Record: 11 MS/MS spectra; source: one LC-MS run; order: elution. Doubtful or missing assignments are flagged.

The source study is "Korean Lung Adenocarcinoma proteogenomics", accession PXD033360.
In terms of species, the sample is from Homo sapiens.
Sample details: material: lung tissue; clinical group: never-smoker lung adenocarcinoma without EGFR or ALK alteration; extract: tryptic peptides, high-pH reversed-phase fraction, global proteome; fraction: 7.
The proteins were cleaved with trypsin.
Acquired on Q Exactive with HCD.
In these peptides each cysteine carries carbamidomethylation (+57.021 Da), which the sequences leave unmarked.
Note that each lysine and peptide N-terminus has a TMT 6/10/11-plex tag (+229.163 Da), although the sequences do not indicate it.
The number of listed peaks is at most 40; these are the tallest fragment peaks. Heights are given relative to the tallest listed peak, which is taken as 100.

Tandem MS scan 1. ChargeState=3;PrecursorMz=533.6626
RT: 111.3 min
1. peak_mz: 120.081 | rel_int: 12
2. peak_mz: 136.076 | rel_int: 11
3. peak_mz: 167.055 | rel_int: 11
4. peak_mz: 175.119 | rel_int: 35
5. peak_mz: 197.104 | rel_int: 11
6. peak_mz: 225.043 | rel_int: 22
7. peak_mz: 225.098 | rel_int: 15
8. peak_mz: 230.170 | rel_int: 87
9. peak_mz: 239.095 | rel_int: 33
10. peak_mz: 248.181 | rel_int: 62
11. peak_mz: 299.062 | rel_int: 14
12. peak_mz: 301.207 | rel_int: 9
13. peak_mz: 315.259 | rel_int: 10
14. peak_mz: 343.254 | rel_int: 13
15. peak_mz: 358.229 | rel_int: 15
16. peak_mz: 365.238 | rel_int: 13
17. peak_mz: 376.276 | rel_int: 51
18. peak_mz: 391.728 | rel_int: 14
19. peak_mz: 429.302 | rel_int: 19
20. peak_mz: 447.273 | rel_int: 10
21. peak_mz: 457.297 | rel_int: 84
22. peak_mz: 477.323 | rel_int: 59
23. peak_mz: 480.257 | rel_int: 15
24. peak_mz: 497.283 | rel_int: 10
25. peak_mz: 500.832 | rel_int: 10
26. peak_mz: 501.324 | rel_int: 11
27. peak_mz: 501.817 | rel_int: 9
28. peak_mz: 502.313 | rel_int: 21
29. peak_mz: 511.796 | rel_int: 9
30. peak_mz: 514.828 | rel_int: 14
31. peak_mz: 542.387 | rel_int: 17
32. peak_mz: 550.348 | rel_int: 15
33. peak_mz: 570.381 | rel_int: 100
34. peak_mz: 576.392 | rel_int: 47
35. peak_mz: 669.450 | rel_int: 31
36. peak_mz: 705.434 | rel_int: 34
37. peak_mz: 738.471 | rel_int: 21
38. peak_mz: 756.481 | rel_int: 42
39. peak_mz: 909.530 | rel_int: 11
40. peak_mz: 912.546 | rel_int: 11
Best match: AGVLVSHEVTK via the M+1 peak
Assignment confidence: 99%
Calculated mass: 1596.9605 Da
Share of listed intensity explained: 64%
Order not shown by the fragments: none
Ion assignments: 570.381 = b4, 230.170 = tag ion, 457.297 = b3, 477.323 = y2, 376.276 = y1, 576.392 = y3, 756.481 = b6, 705.434 = y4, 669.450 = b5, 738.471 = b6-H2O, 429.302 = a3, 542.387 = a4, 225.098 = int(SH), 358.229 = b2, 197.104 = int(SH-CO), 447.273 = b7 2+, 301.207 = b1, 511.796 = b8 2+

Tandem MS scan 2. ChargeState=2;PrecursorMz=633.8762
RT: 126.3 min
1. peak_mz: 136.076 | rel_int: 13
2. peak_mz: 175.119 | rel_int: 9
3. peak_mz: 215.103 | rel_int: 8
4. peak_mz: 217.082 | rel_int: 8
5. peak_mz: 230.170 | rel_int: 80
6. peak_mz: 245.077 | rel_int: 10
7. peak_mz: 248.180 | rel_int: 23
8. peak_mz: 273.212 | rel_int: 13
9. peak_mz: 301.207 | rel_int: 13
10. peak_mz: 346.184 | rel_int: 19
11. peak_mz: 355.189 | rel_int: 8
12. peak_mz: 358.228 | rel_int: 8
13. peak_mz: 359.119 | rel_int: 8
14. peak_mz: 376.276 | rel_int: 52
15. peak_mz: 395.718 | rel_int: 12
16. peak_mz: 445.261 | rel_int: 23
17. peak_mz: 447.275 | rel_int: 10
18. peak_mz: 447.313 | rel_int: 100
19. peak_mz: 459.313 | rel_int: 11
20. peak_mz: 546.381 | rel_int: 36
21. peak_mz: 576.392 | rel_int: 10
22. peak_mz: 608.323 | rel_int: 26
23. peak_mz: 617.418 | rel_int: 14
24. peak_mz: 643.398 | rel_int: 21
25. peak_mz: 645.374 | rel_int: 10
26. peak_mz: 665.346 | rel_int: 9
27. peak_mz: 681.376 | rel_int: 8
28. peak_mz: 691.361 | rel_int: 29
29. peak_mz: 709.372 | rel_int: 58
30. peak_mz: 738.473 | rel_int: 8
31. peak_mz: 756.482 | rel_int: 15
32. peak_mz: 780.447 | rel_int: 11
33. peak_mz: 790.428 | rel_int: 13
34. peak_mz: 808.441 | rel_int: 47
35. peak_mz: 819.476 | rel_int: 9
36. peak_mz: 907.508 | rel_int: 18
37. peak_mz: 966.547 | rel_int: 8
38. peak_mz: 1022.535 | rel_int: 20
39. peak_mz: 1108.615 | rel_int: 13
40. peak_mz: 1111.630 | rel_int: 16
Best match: AFGGQ[+0.9840]SLK
Assignment confidence: 80%
Also possible: AFDSAVAK (confidence 15%)
More than one peptide fits the precursor and some of the fragments.
Ion assignments (first sequence): 230.170 = tag ion, 376.276 = y1, 691.361 = b5, 301.207 = b1, 273.212 = a1, 576.392 = y3, 819.476 = y6, 966.547 = y7

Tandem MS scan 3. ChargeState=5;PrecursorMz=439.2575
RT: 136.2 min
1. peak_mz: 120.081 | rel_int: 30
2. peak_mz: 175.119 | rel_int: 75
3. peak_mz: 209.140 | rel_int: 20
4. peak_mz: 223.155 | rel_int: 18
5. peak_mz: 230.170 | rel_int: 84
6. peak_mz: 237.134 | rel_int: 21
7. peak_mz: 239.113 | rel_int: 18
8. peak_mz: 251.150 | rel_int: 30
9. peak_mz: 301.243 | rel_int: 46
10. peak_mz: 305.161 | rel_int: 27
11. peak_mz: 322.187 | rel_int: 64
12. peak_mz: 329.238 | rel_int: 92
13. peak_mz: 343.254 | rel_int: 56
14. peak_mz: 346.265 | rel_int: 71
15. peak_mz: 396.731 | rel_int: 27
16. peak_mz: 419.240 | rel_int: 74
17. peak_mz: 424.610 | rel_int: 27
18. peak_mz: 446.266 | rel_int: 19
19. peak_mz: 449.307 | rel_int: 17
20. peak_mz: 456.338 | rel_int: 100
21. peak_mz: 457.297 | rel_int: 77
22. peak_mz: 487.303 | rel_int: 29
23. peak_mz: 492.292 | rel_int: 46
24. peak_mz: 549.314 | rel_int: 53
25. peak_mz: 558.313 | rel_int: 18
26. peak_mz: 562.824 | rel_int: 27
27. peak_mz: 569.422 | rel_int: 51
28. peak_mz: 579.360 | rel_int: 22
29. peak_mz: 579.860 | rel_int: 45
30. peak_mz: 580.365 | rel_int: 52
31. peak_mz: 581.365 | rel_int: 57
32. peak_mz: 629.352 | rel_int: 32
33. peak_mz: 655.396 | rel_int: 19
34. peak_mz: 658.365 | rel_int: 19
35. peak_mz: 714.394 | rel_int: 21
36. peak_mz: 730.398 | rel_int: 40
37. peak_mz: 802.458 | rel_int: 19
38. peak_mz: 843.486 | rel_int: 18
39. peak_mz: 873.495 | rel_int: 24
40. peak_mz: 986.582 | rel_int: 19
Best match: VQPTHVIHLAAM[+15.9949]VGGLFR via the M+1 peak
Assignment confidence: 90%
Calculated mass: 2190.2299 Da
Share of listed intensity explained: 47%
Order not shown by the fragments: P3-T4, I7-V13, G15-L16
Ion assignments: 329.238 = b1, 230.170 = tag ion, 457.297 = b2, 175.119 = y1, 322.187 = y2, 549.314 = y5, 301.243 = a1, 492.292 = y4, 120.081 = imm. F, 305.161 = y2-NH3, 562.824 = b8-NH3 2+, 396.731 = b5 2+, 873.495 = y9-CH4SO, 802.458 = y8-CH4SO, 986.582 = y10-CH4SO, 446.266 = b6 2+, 655.396 = b4

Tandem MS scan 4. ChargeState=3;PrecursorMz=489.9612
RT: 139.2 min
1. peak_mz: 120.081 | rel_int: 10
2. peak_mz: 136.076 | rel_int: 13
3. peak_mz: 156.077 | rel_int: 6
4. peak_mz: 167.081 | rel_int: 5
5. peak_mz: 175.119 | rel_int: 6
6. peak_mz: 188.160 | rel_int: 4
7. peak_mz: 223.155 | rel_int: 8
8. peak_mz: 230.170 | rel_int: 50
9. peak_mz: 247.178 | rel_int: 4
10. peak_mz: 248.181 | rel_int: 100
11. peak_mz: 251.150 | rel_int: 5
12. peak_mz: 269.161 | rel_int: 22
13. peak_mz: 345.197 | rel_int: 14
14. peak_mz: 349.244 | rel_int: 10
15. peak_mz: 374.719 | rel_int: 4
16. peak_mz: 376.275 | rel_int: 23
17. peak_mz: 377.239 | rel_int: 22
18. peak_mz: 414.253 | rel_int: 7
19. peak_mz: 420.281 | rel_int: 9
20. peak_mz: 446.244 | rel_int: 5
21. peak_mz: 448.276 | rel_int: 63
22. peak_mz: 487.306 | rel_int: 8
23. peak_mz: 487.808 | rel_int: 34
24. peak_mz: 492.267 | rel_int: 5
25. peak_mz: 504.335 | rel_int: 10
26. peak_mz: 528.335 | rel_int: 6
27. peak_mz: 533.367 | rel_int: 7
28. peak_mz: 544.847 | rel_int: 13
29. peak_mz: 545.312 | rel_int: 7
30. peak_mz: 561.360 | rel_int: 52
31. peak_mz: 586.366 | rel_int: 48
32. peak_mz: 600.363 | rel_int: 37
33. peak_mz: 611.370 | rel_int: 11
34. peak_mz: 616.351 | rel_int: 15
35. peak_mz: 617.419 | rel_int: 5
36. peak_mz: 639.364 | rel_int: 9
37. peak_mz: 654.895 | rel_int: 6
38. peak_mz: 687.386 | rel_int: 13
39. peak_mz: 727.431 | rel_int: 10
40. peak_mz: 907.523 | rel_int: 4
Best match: SEVAAYLQK via the M+1 peak
Assignment confidence: 90%
Calculated mass: 1465.8546 Da
Share of listed intensity explained: 22%
Order not shown by the fragments: S1-E2
Ion assignments: 230.170 = tag ion, 376.275 = y1, 616.351 = b4, 136.076 = imm. Y, 687.386 = b5, 504.335 = y2, 487.306 = y2-NH3, 545.312 = b3, 617.419 = y3, 446.244 = b2

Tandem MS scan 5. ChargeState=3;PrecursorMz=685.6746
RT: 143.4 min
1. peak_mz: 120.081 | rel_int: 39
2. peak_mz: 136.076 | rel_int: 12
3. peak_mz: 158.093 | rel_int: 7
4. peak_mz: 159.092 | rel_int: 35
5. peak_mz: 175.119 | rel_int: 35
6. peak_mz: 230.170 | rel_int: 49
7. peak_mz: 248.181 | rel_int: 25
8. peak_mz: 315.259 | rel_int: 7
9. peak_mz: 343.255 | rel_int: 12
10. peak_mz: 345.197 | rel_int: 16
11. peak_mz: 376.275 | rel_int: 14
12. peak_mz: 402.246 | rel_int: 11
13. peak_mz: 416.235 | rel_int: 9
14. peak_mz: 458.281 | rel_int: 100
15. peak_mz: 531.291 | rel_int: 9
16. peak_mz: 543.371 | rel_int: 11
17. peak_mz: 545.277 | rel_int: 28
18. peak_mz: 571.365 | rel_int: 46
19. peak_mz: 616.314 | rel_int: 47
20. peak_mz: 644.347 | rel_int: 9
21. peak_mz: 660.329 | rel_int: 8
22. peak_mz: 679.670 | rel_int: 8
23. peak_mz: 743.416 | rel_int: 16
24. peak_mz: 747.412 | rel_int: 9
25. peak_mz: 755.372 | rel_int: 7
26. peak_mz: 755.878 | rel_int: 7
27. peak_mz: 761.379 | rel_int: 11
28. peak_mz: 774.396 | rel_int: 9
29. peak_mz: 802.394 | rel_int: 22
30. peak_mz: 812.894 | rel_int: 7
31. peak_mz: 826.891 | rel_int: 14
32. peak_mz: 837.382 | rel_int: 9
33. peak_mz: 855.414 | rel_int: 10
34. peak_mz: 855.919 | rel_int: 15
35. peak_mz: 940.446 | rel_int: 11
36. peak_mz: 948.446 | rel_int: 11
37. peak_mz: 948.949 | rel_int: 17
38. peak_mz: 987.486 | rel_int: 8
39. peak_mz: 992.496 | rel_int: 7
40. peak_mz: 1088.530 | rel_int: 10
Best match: DAEAWFTSRTEELNR via the M+1 peak
Assignment confidence: 99%
Calculated mass: 2053.0068 Da
Share of listed intensity explained: 56%
Order not shown by the fragments: F6-R9, L13-N14
Ion assignments: 230.170 = tag ion, 616.314 = b4, 120.081 = imm. F, 159.092 = imm. W, 175.119 = y1, 545.277 = b3, 802.394 = b5, 345.197 = b1, 855.919 = y14 2+ isotope, 826.891 = b12 2+, 402.246 = y3, 761.379 = y6, 1088.530 = y9-NH3, 855.414 = y14 2+, 774.396 = a5, 531.291 = y4, 416.235 = b2, 660.329 = y5, 679.670 = parent-NH3 3+, 987.486 = y8-NH3, 755.878 = y12 2+ isotope, 755.372 = y12 2+, 158.093 = y1-NH3

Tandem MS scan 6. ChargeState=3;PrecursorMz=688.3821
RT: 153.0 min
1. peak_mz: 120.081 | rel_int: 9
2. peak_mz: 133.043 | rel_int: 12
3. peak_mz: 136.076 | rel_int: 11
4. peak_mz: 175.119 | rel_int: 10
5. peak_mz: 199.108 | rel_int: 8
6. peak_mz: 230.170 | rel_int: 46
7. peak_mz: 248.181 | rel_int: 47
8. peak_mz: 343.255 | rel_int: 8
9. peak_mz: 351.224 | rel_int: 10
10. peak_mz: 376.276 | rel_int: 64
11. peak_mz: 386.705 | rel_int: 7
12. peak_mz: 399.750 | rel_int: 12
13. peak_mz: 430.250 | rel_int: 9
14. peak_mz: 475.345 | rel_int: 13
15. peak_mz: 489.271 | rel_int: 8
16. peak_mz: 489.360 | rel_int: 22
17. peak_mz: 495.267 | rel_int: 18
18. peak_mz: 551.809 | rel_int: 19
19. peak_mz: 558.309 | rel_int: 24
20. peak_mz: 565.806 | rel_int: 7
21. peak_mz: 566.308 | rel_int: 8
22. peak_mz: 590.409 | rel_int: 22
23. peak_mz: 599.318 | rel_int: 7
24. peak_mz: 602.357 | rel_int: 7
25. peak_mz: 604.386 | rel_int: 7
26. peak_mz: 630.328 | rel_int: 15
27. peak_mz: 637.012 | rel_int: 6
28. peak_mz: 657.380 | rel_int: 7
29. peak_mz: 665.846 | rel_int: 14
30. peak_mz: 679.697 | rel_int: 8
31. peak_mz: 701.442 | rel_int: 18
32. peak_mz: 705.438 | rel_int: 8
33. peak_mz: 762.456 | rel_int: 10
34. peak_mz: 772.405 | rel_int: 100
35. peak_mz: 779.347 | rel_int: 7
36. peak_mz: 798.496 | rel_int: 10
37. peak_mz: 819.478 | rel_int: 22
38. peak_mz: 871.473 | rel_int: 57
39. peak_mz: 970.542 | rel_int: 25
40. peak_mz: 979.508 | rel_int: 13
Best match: AEQVDVVLCGGDTLK via the M+1 peak
Assignment confidence: 99%
Calculated mass: 2061.1182 Da
Share of listed intensity explained: 60%
Order not shown by the fragments: A1-E2
Ion assignments: 772.405 = b5, 376.276 = y1, 871.473 = b6, 230.170 = tag ion, 970.542 = b7, 558.309 = b3, 819.478 = y6, 590.409 = y3, 489.360 = y2, 979.508 = y7, 133.043 = imm. C(cam), 762.456 = y5, 430.250 = b2, 705.438 = y4, 657.380 = b4

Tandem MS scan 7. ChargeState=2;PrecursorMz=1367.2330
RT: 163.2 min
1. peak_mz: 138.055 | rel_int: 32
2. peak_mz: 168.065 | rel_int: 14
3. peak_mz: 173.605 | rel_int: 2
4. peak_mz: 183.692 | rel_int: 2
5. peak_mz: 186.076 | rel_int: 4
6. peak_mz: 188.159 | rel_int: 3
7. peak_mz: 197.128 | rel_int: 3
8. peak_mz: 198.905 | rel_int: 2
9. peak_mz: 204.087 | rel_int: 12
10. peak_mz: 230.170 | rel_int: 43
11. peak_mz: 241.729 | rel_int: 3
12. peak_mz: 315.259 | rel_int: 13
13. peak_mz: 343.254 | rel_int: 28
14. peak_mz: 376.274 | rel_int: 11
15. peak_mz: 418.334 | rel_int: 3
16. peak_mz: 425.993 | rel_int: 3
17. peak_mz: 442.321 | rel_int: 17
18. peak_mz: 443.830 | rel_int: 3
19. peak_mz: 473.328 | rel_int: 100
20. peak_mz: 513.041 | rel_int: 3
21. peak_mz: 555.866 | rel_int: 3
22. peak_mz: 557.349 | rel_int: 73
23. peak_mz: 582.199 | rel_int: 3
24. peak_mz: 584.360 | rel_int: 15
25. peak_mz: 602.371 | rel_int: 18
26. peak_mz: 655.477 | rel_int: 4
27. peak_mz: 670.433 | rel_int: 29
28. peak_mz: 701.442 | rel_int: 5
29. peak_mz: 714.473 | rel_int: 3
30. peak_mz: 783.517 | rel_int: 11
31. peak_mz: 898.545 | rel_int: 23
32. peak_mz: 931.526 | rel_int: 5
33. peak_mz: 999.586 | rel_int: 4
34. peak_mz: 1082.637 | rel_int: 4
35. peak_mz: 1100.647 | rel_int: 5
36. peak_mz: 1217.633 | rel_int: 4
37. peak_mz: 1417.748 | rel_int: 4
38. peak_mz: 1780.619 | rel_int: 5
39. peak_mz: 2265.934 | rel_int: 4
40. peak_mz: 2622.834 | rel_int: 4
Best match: IVDIIDTTGSGDVNTATEVEPK via the M+1 peak
Assignment confidence: 98%
Calculated mass: 2731.4533 Da
Share of listed intensity explained: 77%
Order not shown by the fragments: G9-A16, T17-E18
Ion assignments: 473.328 = y2, 557.349 = b3, 230.170 = tag ion, 670.433 = b4, 343.254 = b1, 898.545 = b6, 602.371 = y3, 442.321 = b2, 584.360 = y3-H2O, 315.259 = a1, 783.517 = b5, 376.274 = y1, 701.442 = y4, 931.526 = y6, 1100.647 = b8, 999.586 = b7, 1082.637 = b8-H2O

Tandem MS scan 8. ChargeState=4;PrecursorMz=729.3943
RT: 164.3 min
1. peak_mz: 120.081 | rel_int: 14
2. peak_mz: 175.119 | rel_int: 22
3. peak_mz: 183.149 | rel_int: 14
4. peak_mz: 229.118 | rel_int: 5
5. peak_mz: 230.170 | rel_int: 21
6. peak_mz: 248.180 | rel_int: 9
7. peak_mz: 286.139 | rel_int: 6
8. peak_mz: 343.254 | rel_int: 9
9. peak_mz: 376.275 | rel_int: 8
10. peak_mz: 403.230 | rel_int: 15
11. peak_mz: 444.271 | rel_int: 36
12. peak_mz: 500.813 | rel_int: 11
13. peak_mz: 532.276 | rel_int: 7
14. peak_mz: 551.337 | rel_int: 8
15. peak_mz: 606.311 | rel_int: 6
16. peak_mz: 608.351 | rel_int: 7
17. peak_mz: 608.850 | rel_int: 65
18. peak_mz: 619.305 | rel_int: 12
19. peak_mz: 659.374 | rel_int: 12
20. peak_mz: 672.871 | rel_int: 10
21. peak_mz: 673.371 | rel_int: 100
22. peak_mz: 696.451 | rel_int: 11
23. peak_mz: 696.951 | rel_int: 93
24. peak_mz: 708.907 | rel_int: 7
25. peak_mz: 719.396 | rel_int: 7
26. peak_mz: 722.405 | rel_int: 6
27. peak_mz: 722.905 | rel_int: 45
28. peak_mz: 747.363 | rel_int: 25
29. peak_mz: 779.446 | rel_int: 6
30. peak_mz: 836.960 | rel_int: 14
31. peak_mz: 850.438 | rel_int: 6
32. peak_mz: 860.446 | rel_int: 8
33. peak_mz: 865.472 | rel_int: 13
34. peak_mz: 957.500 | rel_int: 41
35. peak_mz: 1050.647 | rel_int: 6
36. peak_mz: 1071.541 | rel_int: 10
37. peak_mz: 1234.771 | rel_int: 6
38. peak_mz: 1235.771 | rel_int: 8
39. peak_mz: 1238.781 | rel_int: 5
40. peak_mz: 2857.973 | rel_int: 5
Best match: KANDITDEVLDGLNPIQTDVER via the M+1 peak
Assignment confidence: 99%
Calculated mass: 2912.5497 Da
Share of listed intensity explained: 64%
Order not shown by the fragments: K1-D4, T18-D19, V20-E21
Ion assignments: 673.371 = b8 2+, 608.850 = b7 2+, 722.905 = b9 2+, 957.500 = y8, 444.271 = b4 2+, 747.363 = y6, 175.119 = y1, 230.170 = tag ion, 403.230 = y3, 836.960 = b11 2+, 865.472 = b12 2+, 619.305 = y5, 500.813 = b5 2+, 1071.541 = y9, 860.446 = y7, 551.337 = b6 2+, 779.446 = b10 2+, 286.139 = int(LDG), 229.118 = int(DI)

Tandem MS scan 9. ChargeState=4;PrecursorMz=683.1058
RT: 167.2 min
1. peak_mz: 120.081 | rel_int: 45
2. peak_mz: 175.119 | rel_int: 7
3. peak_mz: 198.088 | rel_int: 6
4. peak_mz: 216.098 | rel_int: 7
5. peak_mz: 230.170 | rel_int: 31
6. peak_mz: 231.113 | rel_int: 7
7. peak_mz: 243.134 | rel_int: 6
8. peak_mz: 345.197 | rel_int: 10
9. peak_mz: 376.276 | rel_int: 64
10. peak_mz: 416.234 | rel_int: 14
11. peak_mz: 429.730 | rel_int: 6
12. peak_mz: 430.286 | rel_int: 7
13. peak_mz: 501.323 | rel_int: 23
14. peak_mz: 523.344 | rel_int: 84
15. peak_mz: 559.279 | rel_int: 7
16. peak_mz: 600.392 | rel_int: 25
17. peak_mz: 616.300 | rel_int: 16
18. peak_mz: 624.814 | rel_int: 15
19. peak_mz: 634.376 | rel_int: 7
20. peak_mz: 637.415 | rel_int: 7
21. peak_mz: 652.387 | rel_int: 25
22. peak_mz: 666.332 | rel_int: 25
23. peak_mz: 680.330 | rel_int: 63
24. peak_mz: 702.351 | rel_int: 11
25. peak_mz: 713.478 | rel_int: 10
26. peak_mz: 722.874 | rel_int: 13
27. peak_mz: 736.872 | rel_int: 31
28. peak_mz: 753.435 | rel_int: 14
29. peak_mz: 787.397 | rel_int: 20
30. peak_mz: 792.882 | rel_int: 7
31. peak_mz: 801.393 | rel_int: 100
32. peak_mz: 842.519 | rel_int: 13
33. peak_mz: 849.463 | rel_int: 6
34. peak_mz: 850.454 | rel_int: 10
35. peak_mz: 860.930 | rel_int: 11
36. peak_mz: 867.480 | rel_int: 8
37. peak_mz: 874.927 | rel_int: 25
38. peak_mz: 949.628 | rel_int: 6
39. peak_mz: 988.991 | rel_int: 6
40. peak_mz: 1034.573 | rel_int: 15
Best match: DLEDRVCNQIEFLNTEFK via the M+1 peak
Assignment confidence: 99%
Calculated mass: 2727.3944 Da
Share of listed intensity explained: 73%
Order not shown by the fragments: L2-D4, V6-C7
Ion assignments: 801.393 = b11 2+, 523.344 = y2, 376.276 = y1, 680.330 = b9 2+, 120.081 = imm. F, 736.872 = b10 2+, 230.170 = tag ion, 874.927 = b12 2+, 652.387 = y3, 616.300 = b8 2+, 753.435 = y4, 702.351 = b4, 345.197 = b1, 850.454 = y5-NH3, 867.480 = y5, 634.376 = y3-H2O, 792.882 = b11-NH3 2+, 430.286 = a2, 559.279 = b7 2+, 216.098 = int(NT), 849.463 = y5-H2O, 243.134 = int(LE), 429.730 = b5 2+, 198.088 = int(NT-H2O)

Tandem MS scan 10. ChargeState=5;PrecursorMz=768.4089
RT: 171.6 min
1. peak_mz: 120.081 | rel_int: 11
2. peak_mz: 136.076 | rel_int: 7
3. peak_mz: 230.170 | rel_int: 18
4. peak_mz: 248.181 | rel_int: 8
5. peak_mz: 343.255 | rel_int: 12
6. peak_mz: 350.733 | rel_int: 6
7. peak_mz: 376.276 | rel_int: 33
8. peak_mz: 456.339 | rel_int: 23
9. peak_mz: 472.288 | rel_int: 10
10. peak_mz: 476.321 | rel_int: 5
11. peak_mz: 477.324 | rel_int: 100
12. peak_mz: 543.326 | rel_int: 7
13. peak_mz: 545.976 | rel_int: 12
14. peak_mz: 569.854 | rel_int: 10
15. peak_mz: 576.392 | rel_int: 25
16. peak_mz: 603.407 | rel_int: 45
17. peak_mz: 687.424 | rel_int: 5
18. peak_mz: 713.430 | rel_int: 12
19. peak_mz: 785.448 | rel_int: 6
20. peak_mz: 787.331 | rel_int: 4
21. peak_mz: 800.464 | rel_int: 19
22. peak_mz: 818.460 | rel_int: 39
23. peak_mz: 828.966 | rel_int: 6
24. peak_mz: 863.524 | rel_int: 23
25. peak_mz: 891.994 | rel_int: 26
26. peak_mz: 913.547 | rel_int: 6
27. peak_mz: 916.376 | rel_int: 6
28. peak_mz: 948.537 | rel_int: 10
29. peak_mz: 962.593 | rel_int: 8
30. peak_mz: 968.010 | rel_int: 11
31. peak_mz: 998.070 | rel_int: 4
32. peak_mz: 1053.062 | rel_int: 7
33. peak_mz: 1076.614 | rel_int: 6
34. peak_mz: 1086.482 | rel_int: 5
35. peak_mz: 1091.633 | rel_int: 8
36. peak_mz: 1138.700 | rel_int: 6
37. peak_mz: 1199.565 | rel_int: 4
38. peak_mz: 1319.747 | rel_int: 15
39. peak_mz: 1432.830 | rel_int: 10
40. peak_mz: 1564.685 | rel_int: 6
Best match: LIFPYVELDLHSYDLGIENRDATNDQVTK via the M+1 peak
Assignment confidence: 95%
Calculated mass: 3836.0038 Da
Share of listed intensity explained: 64%
Order not shown by the fragments: P4-Y5, L8-D9, Y13-D14, L15-G16, I17-Q26
Ion assignments: 477.324 = y2, 603.407 = b3, 376.276 = y1, 576.392 = y3, 863.524 = b5, 456.339 = b2, 230.170 = tag ion, 1319.747 = b9, 343.255 = b1, 968.010 = b14 2+, 120.081 = imm. F, 1432.830 = b10, 962.593 = b6, 1091.633 = b7, 136.076 = imm. Y, 1053.062 = b16 2+, 785.448 = b11 2+, 828.966 = b12 2+, 687.424 = y4-NH3

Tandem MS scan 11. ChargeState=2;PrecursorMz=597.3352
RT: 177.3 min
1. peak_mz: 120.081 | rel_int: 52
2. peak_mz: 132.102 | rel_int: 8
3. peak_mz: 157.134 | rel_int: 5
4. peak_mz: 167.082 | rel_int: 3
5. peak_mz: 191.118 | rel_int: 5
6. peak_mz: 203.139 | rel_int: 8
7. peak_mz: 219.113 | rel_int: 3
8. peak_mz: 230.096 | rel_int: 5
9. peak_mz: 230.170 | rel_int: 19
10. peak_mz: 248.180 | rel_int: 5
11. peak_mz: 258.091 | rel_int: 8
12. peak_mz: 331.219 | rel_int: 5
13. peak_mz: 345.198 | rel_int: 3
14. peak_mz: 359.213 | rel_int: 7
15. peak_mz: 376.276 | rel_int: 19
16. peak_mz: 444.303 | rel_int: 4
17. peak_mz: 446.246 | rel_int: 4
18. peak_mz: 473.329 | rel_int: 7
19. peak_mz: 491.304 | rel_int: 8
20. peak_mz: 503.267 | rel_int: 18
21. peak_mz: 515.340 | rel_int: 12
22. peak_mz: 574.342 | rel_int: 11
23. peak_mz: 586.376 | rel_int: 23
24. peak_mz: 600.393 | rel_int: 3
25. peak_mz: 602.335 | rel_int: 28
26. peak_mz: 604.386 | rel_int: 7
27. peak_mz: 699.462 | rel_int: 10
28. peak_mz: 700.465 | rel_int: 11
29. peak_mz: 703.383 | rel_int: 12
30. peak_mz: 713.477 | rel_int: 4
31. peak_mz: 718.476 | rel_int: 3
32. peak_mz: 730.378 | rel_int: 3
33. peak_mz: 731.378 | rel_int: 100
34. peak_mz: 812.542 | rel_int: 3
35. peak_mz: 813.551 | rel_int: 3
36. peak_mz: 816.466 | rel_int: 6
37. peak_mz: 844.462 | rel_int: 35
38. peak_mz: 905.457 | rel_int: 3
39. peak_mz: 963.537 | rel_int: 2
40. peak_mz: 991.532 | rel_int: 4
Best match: ESGVELFAI
Assignment confidence: 99%
Calculated mass: 1192.6542 Da
Share of listed intensity explained: 68%
Order not shown by the fragments: none
Ion assignments: 731.378 = b5, 120.081 = imm. F, 844.462 = b6, 602.335 = b4, 230.170 = tag ion, 503.267 = b3, 703.383 = a5, 574.342 = a4, 203.139 = y2, 132.102 = y1, 359.213 = b1, 816.466 = a6, 331.219 = a1, 191.118 = int(FA-CO), 991.532 = b7, 446.246 = b2, 219.113 = int(FA), 963.537 = a7